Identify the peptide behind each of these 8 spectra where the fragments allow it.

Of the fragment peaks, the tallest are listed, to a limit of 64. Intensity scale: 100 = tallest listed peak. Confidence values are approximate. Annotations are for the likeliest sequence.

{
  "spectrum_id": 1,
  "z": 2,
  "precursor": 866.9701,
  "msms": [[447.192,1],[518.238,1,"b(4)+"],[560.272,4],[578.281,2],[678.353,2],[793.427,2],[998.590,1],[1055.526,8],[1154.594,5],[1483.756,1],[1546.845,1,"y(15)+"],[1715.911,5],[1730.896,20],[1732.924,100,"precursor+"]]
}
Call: WPYAGTAEAIK[hydroxyisobutyryl]ALGAK
ID confidence: outside chance
Not ruled out: WPYAGTAEAIKALGAK[hydroxyisobutyryl], outside chance
The site of the modification is ambiguous.

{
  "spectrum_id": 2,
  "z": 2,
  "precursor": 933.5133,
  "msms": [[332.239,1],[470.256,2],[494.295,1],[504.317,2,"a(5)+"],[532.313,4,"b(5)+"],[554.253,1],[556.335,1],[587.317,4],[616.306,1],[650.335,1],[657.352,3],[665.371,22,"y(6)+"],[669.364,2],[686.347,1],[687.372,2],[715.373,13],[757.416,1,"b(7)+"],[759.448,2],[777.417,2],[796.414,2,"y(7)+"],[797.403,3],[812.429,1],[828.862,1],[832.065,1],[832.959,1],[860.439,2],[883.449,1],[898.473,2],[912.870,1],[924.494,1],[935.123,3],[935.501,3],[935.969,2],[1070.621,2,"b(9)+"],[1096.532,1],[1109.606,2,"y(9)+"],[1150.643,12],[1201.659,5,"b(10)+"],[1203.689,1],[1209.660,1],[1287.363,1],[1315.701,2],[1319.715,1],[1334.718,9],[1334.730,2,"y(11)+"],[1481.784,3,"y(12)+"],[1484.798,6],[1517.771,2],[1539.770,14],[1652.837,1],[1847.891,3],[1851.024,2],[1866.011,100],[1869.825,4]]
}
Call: TLVAFPQK[hydroxyisobutyryl]VMPPPQAR
ID confidence: uncertain
Not ruled out: -

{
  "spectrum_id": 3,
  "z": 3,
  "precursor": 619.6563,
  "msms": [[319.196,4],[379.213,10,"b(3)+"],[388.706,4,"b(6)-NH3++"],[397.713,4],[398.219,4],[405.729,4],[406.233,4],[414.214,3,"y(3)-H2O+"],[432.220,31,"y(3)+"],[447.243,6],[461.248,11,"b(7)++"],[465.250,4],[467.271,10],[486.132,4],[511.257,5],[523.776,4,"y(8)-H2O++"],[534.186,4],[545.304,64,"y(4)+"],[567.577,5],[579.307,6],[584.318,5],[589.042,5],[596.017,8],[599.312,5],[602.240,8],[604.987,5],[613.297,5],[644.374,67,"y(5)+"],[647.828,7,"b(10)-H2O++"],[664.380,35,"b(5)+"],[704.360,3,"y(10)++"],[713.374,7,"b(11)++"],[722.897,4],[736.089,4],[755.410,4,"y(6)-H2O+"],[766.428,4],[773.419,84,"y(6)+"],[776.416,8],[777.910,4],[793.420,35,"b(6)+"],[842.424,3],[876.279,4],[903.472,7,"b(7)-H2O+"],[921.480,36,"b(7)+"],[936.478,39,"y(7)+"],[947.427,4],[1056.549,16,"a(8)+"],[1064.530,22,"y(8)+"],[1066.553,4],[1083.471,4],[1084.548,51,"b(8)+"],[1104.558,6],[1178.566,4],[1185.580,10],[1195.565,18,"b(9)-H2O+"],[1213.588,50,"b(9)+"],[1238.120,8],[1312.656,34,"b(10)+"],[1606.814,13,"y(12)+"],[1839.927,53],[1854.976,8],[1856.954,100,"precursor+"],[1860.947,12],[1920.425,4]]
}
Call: LHQAK[hydroxyisobutyryl]EQYEVLQER
ID confidence: probable
Not ruled out: -
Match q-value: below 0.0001; Source protein: Microtubule-actin cross-linking factor 1, isoforms 1/2/3/4 (Macf1, Q9QXZ0)

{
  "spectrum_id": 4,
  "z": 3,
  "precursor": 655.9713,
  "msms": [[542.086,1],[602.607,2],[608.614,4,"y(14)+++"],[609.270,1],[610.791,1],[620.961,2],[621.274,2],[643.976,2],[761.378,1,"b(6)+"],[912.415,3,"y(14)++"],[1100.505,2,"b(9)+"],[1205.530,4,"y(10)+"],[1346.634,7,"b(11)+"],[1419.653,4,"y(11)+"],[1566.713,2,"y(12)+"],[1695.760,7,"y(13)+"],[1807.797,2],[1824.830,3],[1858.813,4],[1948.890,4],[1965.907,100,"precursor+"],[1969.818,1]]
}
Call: AAQEFK[hydroxyisobutyryl]HDSFVPC[Carbamidomethyl]SEK
ID confidence: uncertain
Not ruled out: -

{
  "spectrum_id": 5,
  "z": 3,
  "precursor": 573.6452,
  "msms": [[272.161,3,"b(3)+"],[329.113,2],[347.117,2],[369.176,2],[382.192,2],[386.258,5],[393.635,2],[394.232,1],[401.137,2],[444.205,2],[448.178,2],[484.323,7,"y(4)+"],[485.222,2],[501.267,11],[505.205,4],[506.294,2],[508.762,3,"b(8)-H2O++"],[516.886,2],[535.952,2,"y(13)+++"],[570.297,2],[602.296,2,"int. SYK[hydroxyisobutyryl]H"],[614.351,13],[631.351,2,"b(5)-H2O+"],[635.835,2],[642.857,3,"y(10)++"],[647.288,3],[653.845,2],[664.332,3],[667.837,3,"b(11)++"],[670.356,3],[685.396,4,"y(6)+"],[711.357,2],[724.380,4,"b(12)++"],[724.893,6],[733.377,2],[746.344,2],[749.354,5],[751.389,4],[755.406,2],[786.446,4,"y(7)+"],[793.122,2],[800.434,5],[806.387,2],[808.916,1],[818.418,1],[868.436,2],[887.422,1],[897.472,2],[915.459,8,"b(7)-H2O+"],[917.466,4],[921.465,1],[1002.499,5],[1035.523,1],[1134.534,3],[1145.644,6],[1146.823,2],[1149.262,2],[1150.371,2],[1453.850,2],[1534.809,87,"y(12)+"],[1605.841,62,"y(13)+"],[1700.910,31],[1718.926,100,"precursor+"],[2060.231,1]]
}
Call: IASYK[hydroxyisobutyryl]HFTSNVLPR
ID confidence: favoured
Not ruled out: -

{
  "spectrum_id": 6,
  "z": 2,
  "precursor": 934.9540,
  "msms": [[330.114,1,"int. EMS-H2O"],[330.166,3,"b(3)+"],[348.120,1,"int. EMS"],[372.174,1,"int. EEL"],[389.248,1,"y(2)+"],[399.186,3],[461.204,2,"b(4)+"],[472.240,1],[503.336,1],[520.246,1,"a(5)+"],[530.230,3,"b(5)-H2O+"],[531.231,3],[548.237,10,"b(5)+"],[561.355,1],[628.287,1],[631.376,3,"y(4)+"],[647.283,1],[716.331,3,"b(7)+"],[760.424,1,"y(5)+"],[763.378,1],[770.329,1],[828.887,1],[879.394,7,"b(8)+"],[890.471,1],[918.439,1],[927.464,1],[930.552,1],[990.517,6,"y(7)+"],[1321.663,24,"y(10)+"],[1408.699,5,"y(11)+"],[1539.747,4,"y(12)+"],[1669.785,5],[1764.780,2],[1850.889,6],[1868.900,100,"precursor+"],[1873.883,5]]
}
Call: TVEMSPAYTEEELK[hydroxyisobutyryl]R
ID confidence: probable
Not ruled out: -
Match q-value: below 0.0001; Source protein: Nucleobindin-1 (Nucb1, Q02819)

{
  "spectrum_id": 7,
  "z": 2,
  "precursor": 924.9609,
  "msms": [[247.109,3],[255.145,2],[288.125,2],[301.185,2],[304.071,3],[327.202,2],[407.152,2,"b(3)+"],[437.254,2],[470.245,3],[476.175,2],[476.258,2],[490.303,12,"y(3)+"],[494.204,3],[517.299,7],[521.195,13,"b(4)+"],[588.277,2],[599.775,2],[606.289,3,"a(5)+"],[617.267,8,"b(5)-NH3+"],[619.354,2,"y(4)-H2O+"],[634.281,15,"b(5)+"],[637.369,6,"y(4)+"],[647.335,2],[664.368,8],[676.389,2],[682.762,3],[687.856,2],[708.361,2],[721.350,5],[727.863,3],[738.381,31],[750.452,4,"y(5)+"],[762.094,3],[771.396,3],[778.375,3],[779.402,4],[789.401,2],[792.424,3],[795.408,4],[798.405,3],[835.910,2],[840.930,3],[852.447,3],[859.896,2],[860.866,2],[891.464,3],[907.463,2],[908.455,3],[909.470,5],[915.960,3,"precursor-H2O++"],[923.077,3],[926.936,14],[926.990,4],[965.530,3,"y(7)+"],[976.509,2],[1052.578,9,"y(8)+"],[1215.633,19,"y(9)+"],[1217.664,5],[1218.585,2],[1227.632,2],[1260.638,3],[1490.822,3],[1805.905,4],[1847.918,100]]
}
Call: EYNNIYSTNIFTK[hydroxyisobutyryl]R
ID confidence: probable
Not ruled out: -
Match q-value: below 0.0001; Source protein: Arylsulfatase B (Arsb, P50429)

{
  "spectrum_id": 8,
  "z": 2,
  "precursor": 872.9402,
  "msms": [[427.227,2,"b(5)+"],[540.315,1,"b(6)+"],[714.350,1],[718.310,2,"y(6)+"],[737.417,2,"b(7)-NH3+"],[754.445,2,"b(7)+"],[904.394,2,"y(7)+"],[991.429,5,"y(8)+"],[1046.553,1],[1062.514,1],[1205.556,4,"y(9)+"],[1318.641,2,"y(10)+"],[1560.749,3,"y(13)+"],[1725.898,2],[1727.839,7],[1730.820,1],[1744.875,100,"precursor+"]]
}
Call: AIGNALK[hydroxyisobutyryl]SWNETFHA
ID confidence: uncertain
Not ruled out: -

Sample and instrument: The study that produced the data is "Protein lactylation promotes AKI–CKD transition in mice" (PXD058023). Material from Mus musculus was analysed. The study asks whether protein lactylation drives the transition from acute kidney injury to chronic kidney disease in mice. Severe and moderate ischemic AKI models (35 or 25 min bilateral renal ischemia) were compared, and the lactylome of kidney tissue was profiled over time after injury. Digestion protease: trypsin. For these measurements the instrument was timsTOF Pro. Where isotope peaks gave a fragment's charge, it was converted to its singly charged m/z.